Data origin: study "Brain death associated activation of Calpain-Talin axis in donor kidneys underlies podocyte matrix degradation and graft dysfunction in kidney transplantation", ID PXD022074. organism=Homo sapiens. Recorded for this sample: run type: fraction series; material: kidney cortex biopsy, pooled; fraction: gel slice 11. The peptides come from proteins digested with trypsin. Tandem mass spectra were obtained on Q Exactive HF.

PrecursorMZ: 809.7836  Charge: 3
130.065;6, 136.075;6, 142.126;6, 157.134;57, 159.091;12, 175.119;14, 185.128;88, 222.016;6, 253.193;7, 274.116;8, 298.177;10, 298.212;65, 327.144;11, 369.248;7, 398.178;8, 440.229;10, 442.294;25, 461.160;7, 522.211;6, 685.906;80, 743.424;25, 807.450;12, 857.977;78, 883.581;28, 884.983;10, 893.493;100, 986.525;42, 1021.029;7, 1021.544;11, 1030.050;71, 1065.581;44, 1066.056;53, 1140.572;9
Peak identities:
m/z 157.134: a2
m/z 159.091: imm W
m/z 175.119: y1
m/z 185.128: b2
m/z 274.116: SW internal
m/z 298.212: b3
m/z 369.248: b4
m/z 442.294: y8^2
m/z 685.906: y13^2
m/z 743.424: y14^2
m/z 807.450: y15^2
m/z 857.977: y16^2
m/z 883.581: y8
m/z 884.983: y17-NH3^2
m/z 893.493: y17^2
m/z 986.525: y18^2
m/z 1021.029: y19-H2O^2
m/z 1021.544: y19-NH3^2
m/z 1030.050: y19^2
m/z 1065.581: y20^2
Top hit: ALLASWATQDSATLDALLAALRR (confidence 99%)
Mods: none
Error: +0.3 ppm
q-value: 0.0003
From protein: Tumor necrosis factor receptor superfamily member 16 (NGFR, P08138)
Protein positions: 385-407
Taxon: Homo sapiens
Measured neutral mass: 2426.329 Da
Residues the ladder does not order: A1-L2, S11-D15, A16-R22